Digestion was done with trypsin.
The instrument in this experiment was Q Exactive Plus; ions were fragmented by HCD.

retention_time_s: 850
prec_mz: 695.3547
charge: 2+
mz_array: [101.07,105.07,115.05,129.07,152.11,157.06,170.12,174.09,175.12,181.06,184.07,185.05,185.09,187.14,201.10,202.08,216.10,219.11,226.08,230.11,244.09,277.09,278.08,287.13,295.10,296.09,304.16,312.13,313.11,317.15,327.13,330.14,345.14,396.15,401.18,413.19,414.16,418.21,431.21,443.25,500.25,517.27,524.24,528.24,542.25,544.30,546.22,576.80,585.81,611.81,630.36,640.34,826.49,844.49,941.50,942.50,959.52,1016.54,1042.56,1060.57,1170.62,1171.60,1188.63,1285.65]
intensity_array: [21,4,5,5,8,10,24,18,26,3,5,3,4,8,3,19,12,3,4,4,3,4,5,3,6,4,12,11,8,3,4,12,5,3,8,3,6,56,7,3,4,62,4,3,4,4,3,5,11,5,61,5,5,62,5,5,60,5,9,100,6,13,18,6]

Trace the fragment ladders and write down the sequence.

Precursor m/z = 695.3547, charge = 2+, neutral mass = 1388.695 Da.

From a start of water plus a proton (19.018), the y ions read from the C-terminal end:
y1 175.12: +156.10 = R
y2 304.16: +129.04 = E
y3 418.21: +114.05 = N
y4 517.27: +99.06 = V
y5 630.36: +113.09 = L/I
y? 844.49: +214.13 = a gap that fits L/I + T (order open)
y? 959.52: +115.03 = D
y? 1060.57: +101.05 = T
y? 1188.63: +128.06 = Q
Delta mass, final y ion to intact peptide (MH+): 201.07 = a gap that fits N + S (order open)

b ladder, read from the N-terminal end, beginning with a proton (1.007):
b2 202.08: +201.07 = a gap that fits N + S (order open)
b? 546.22: +344.14 = unidentified residues

Combined: {201.07}QTD{214.13}LVNER. These steps give only the mass of each gap. Mass does not tell L from I, so L stands for either.

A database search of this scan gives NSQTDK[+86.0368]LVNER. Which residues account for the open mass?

201.07: NS, 201.075 by calculation
214.13: K[+86.0368], 214.132 by calculation
Whole peptide: calculated 1388.690 Da, measured 1388.695.

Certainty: 0.90
Annotated peaks: y1 (175.12), y2 (304.16), y3 (418.21), y4 (517.27), y5 (630.36), y6 (844.49), y7 (959.52), y8 (1060.57), y9 (1188.63), b2 (202.08), b5 (546.22), y2-17 (287.13), y3-17 (401.18), y4-17 (500.25), y6-18 (826.49), y7-18 (941.50), y8-18 (1042.56), y9-18 (1170.62), y9-17 (1171.60), y9-18^2 (585.81), b2-18 (184.07), b2-17 (185.05), b3-18 (312.13), b3-17 (313.11), b4-17 (414.16), a2 (174.09), SQ internal (216.10), NE-18 internal (226.08), QT internal (230.11), NE internal (244.09), SQT internal (317.15), QTD-18 internal (327.13), QTD internal (345.14), TDK[+86.0368] internal (431.21), DK[+86.0368]L internal (443.25), TDK[+86.0368]L internal (544.30), immonium Q (101.07), y7-18 M+1 (942.50)